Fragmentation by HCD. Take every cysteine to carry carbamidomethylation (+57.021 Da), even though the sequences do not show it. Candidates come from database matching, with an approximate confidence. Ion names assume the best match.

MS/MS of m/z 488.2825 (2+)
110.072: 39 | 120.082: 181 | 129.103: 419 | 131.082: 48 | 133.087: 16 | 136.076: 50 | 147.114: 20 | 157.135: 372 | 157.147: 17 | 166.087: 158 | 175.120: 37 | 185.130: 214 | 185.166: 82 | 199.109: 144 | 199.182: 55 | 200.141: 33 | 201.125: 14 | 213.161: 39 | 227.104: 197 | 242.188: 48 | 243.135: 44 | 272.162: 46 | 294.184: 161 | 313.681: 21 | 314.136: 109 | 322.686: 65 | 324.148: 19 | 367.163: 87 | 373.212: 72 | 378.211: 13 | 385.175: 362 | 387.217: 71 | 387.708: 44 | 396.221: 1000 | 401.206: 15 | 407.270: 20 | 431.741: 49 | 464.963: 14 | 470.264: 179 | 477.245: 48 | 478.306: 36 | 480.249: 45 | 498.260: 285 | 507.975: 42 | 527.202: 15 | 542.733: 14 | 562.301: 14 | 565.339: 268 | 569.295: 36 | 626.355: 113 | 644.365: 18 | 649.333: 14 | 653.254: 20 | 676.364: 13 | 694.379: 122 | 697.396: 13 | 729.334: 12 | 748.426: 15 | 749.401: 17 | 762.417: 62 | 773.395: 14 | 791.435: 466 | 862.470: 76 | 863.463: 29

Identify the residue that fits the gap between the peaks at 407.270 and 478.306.
Difference 71.036, in line with alanine (A) (residue mass 71.037).

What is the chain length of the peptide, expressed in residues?
Length: 9 residues.

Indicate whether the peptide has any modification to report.
No, there is none to report.

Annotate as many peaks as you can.
166.087 -> y1 +F, 294.184 -> y2 +K, 407.270 -> y3 +I, 478.306 -> y4 +A, 565.339 -> y5 +S, 694.379 -> y6 +E, 791.435 -> y7 +P, 396.221 -> y7^2, 862.470 -> y8 +A, 431.741 -> y8^2, 185.130 -> b2 +IA, 498.260 -> b5 +PES, 569.295 -> b6 +A, 387.217 -> y7-H2O^2, 387.708 -> y7-NH3^2, 480.249 -> b5-H2O, 157.135 -> a2, 470.264 -> a5, 199.109 -> int(PE-CO), 227.104 -> int(PE), 242.188 -> int(IK), 272.162 -> int(SAI), 314.136 -> int(PES), 385.175 -> int(APES), 401.206 -> int(ESAI), 626.355 -> int(PESAIK), 120.082 -> Imm-F

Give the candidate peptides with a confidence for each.
1) IAPESAIKF (99%)

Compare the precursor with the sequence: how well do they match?
The error is +6.9 ppm relative to the theoretical m/z of 488.2791.

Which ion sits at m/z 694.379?
m/z: 694.379 | Ion: y6 | Description: the last 6 residues (ESAIKF), charge 1+